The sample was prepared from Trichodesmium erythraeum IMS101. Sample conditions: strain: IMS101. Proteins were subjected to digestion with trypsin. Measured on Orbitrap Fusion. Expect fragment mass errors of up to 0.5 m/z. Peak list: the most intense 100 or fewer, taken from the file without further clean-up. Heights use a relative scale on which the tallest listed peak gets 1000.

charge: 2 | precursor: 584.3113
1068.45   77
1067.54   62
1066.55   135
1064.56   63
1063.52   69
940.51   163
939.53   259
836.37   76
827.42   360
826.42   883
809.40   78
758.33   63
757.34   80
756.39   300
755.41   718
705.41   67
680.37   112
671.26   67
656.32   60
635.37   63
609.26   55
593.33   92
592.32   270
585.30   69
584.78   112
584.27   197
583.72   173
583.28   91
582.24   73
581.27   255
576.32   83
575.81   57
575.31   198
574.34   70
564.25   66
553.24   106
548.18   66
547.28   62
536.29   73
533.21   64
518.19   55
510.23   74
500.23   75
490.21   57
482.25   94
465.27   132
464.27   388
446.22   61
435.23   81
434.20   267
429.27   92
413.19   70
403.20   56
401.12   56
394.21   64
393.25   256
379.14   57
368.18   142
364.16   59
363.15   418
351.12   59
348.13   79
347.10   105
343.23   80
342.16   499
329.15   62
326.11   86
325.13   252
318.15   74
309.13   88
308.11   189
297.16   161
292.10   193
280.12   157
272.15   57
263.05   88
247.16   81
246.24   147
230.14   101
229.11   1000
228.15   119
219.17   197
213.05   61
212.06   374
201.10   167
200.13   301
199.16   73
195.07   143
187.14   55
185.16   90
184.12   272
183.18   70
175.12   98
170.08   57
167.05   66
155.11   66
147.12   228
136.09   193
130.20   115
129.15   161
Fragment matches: 229.11 -> b2, 826.42 -> y7, 755.41 -> y6, 342.16 -> b3, 464.27 -> y4, 212.06 -> b2-NH3, 827.42 -> y7 isotope, 756.39 -> y6 isotope, 592.32 -> y5, 939.53 -> y8, 393.25 -> y3, 325.13 -> b3-NH3, 147.12 -> y1, 136.09 -> immonium Y, 940.51 -> y8 isotope, 129.15 -> y1-H2O, 246.24 -> y2, 465.27 -> y4 isotope, 228.15 -> y2-H2O, 593.33 -> y5 isotope, 809.40 -> y7-NH3, 574.34 -> y5-H2O, 413.19 -> b4, 394.21 -> y3 isotope, 446.22 -> y4-H2O
Assignment: NNLAYQAFVK
ID confidence: 99%
Not ruled out: none in contention
Molecular formula: C54H82N14O15; Calculated monoisotopic mass: 1166.6084 Da; Precursor error: -0.3 ppm; Matched intensity: 48%; Protein's organism: Trichodesmium erythraeum; Stretches of unproven order: none